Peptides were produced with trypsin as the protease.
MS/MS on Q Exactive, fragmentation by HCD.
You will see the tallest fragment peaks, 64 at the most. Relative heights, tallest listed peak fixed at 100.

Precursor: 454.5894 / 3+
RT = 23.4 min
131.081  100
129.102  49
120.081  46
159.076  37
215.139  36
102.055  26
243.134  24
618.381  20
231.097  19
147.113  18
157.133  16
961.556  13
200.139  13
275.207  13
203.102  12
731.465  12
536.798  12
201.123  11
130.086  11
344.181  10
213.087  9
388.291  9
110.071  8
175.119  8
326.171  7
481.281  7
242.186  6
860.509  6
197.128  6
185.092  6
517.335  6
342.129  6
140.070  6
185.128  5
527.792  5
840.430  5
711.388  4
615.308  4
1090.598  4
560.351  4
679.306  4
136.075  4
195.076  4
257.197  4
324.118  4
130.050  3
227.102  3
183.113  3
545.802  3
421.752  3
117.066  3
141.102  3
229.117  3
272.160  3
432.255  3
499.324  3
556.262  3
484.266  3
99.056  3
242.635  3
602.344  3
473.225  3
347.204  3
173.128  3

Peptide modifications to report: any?
None.

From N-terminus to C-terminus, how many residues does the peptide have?
The peptide has 12 residues.

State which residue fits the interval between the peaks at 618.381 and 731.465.
With a residue mass of 113.084, leucine or isoleucine (L/I) matches the gap of 113.084.

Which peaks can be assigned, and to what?
102.06 E immonium, 129.10 y1-H2O+, 130.09 y1-NH3+, 131.08 a2+, 147.11 y1+, 157.13 int(AI-CO), 159.08 b2+, 185.13 int(AI), 197.13 int(LT-H2O), 203.10 int(ET-CO), 213.09 int(ET-H2O), 215.14 int(LT), 231.10 int(ET), 242.19 int(IK), 243.13 int(IE), 257.20 y2-H2O+, 272.16 b3+, 275.21 y2+, 326.17 int(IET-H2O), 344.18 int(IET), 388.29 y3+, 421.75 y7-H2O++, 473.23 int(IETE), 481.28 y8++, 499.32 y4-H2O+, 517.34 y4+, 536.80 y9-H2O++, 545.80 y9++, 602.34 y10++, 618.38 y5+, 731.47 y6+, 860.51 y7+, 961.56 y8+, 1090.60 y9+

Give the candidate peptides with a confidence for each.
SAIETELTEIKK [99%]

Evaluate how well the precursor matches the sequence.
The expected m/z is 454.5889, making the error +1.0 ppm.

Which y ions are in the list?
y1, y2, y3, y4, y5, y6, y7, y8, y9 and y10.

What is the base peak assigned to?
The signal at m/z 131.081 corresponds to a2+, namely the first 2 residues (SA), charge 1+, minus CO.

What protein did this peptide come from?
tRNA-modifying protein YgfZ (VSAL_I2535, B6EKN9), residues 90 to 101.